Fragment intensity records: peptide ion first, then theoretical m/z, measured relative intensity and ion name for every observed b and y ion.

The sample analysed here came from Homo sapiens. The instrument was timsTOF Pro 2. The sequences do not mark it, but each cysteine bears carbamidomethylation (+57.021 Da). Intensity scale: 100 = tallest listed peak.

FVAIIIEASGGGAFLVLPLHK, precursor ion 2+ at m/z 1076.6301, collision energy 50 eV
| 247.14 | 72 | b2;
| 284.17 | 27 | y2;
| 318.18 | 96 | b3;
| 397.26 | 48 | y3;
| 431.27 | 100 | b4;
| 494.31 | 85 | y4;
| 544.35 | 95 | b5;
| 607.39 | 35 | y5;
| 657.43 | 39 | b6;
| 706.46 | 56 | y6;
| 786.48 | 13 | b7;
| 819.55 | 48 | y7;
| 944.55 | 52 | b9;
| 966.61 | 14 | y8;
| 1115.61 | 49 | b12;
| 1151.69 | 13 | y11;
| 1208.71 | 15 | y12;
| 1295.75 | 46 | y13;
| 1333.72 | 33 | b14;
| 1366.78 | 90 | y14;
| 1495.83 | 57 | y15;
| 1608.91 | 42 | y16

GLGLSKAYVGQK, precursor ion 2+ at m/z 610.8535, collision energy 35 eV
| 275.17 | 13 | y2;
| 332.19 | 59 | y3;
| 431.26 | 18 | y4;
| 556.35 | 14 | b6;
| 594.32 | 27 | y5;
| 627.38 | 33 | b7;
| 665.36 | 100 | y6;
| 1050.59 | 14 | y10

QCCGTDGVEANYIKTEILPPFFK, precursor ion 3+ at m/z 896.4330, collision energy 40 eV
| 289.10 | 10 | b2;
| 294.18 | 21 | y2;
| 538.30 | 39 | y4;
| 635.36 | 67 | y5;
| 748.43 | 9 | y12^2;
| 748.44 | 77 | y6;
| 805.45 | 34 | y13^2;
| 861.52 | 9 | y7;
| 905.49 | 11 | y15^2;
| 983.54 | 100 | y17^2;
| 1041.05 | 31 | y18^2;
| 1091.61 | 38 | y9;
| 1120.09 | 20 | y20^2;
| 1200.10 | 42 | y21^2;
| 1219.71 | 26 | y10;
| 1332.79 | 9 | y11;
| 1468.58 | 9 | b13

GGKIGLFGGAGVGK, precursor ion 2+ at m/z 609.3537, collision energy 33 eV
| 303.20 | 26 | y3;
| 356.23 | 100 | b4;
| 360.22 | 65 | y4;
| 413.25 | 40 | b5;
| 431.26 | 9 | y5;
| 488.28 | 18 | y6;
| 526.33 | 35 | b6;
| 545.30 | 20 | y7;
| 673.40 | 53 | b7;
| 692.37 | 92 | y8;
| 805.46 | 22 | y9;
| 858.48 | 42 | b10;
| 862.48 | 33 | y10;
| 915.50 | 9 | b11;
| 975.56 | 9 | y11;
| 1014.57 | 40 | b12

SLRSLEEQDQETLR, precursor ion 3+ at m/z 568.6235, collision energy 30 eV
| 288.20 | 43 | y2;
| 357.22 | 20 | b3;
| 389.25 | 62 | y3;
| 444.26 | 59 | b4;
| 472.25 | 46 | b8^2;
| 518.29 | 93 | y4;
| 529.76 | 12 | b9^2;
| 557.34 | 48 | b5;
| 646.35 | 13 | y5;
| 658.31 | 42 | b11^2;
| 686.38 | 100 | b6;
| 752.37 | 11 | y12^2;
| 761.38 | 89 | y6;
| 765.38 | 10 | b13^2;
| 815.43 | 50 | b7;
| 889.44 | 31 | y7;
| 943.48 | 46 | b8;
| 1058.51 | 41 | b9

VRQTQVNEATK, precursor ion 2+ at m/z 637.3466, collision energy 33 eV
| 248.16 | 40 | y2;
| 319.20 | 44 | y3;
| 485.28 | 39 | b4;
| 613.34 | 18 | b5;
| 826.45 | 19 | b7;
| 890.46 | 60 | y8;
| 955.50 | 100 | b8;
| 1026.53 | 18 | b9

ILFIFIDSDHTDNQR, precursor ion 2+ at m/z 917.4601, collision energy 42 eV
| 227.18 | 17 | b2;
| 303.18 | 26 | y2;
| 374.24 | 98 | b3;
| 417.22 | 77 | y3;
| 487.33 | 59 | b4;
| 532.25 | 48 | y4;
| 633.30 | 34 | y5;
| 634.40 | 83 | b5;
| 747.48 | 19 | b6;
| 770.35 | 100 | y6;
| 862.51 | 10 | b7;
| 885.38 | 16 | y7;
| 949.54 | 19 | b8;
| 972.41 | 40 | y8;
| 1064.57 | 4 | b9;
| 1087.44 | 63 | y9;
| 1200.52 | 100 | y10;
| 1201.63 | 19 | b10;
| 1302.67 | 5 | b11;
| 1347.59 | 70 | y11;
| 1417.70 | 5 | b12;
| 1460.68 | 27 | y12;
| 1531.74 | 12 | b13;
| 1607.74 | 11 | y13;
| 1659.80 | 15 | b14

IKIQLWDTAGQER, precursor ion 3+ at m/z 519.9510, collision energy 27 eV
| 245.12 | 18 | y4^2;
| 304.16 | 17 | y2;
| 432.22 | 29 | y3;
| 483.33 | 14 | b4;
| 489.24 | 100 | y4;
| 499.79 | 7 | b8^2;
| 560.28 | 55 | y5;
| 596.41 | 32 | b5;
| 661.33 | 36 | y6;
| 776.35 | 48 | y7;
| 897.52 | 15 | b7;
| 962.43 | 21 | y8;
| 998.57 | 18 | b8;
| 1075.52 | 16 | y9

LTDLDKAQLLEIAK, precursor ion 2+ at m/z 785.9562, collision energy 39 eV
| 215.14 | 30 | b2;
| 218.15 | 59 | y2;
| 330.17 | 46 | b3;
| 331.23 | 41 | y3;
| 443.25 | 35 | b4;
| 460.28 | 70 | y4;
| 558.28 | 33 | b5;
| 573.36 | 52 | y5;
| 686.44 | 30 | y6;
| 757.41 | 81 | b7;
| 814.50 | 68 | y7;
| 885.47 | 16 | b8;
| 885.54 | 41 | y8;
| 998.55 | 14 | b9;
| 1013.64 | 36 | y9;
| 1128.66 | 100 | y10;
| 1240.68 | 29 | b11;
| 1241.75 | 38 | y11;
| 1356.77 | 72 | y12;
| 1424.80 | 62 | b13;
| 1457.82 | 17 | y13

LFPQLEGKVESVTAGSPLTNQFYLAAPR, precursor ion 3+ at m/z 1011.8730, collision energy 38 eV
| 272.17 | 100 | y2;
| 343.21 | 81 | y3;
| 527.33 | 29 | y5;
| 599.36 | 49 | b5;
| 664.37 | 56 | b12^2;
| 690.39 | 60 | y6;
| 695.88 | 71 | y12^2;
| 714.89 | 56 | b13^2;
| 728.40 | 14 | b6;
| 778.92 | 69 | b15^2;
| 822.44 | 91 | b16^2;
| 837.46 | 37 | y7;
| 870.96 | 14 | b17^2;
| 913.51 | 30 | b8;
| 1011.52 | 19 | y19^2;
| 1012.58 | 34 | b9;
| 1079.56 | 16 | y9;
| 1099.08 | 100 | b21^2;
| 1180.61 | 34 | y10;
| 1254.14 | 16 | b23^2;
| 1293.69 | 66 | y11;
| 1310.69 | 39 | b24^2;
| 1327.73 | 16 | b12;
| 1381.72 | 41 | b26^2;
| 1390.75 | 30 | y12;
| 1428.77 | 16 | b13;
| 1430.25 | 14 | b27^2;
| 1534.80 | 33 | y14;
| 1605.84 | 30 | y15;
| 1643.86 | 16 | b16

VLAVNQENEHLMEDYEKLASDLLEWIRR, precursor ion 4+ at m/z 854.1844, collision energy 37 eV
| 213.16 | 47 | b2;
| 284.20 | 64 | b3;
| 493.30 | 85 | y7^2;
| 497.31 | 63 | b5;
| 567.78 | 11 | b10^2;
| 624.32 | 46 | b11^2;
| 630.38 | 72 | y4;
| 686.39 | 27 | y11^2;
| 750.44 | 11 | y12^2;
| 997.49 | 100 | b9;
| 1018.53 | 64 | y16^2;
| 1084.05 | 58 | y17^2;
| 1140.59 | 68 | y18^2;
| 1209.12 | 50 | y19^2;
| 1247.64 | 32 | b11

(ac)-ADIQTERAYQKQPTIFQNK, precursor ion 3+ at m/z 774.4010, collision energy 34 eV
| 229.08 | 45 | b2;
| 261.16 | 100 | y2;
| 342.17 | 11 | b3;
| 389.21 | 20 | y3;
| 424.24 | 49 | y7^2;
| 428.71 | 29 | b7^2;
| 464.23 | 36 | b8^2;
| 470.22 | 35 | b4;
| 536.28 | 75 | y4;
| 545.76 | 52 | b9^2;
| 552.31 | 46 | y9^2;
| 571.27 | 21 | b5;
| 649.37 | 10 | y5;
| 737.87 | 46 | b12^2;
| 750.41 | 21 | y6;
| 836.92 | 59 | b14^2;
| 847.47 | 81 | y7;
| 893.46 | 21 | b15^2;
| 926.49 | 74 | y15^2;
| 927.45 | 49 | b8;
| 975.53 | 66 | y8;
| 990.52 | 10 | y16^2;
| 1090.52 | 19 | b9;
| 1103.62 | 37 | y9;
| 1104.57 | 50 | y18^2;
| 1218.57 | 10 | b10;
| 1231.68 | 23 | y10;
| 1346.67 | 10 | b11;
| 1474.73 | 14 | b12

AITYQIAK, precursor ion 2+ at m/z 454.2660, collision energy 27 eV
| 218.15 | 28 | y2;
| 331.23 | 55 | y3;
| 459.29 | 12 | y4;
| 622.36 | 20 | y5;
| 690.38 | 28 | b6;
| 723.40 | 100 | y6;
| 836.49 | 11 | y7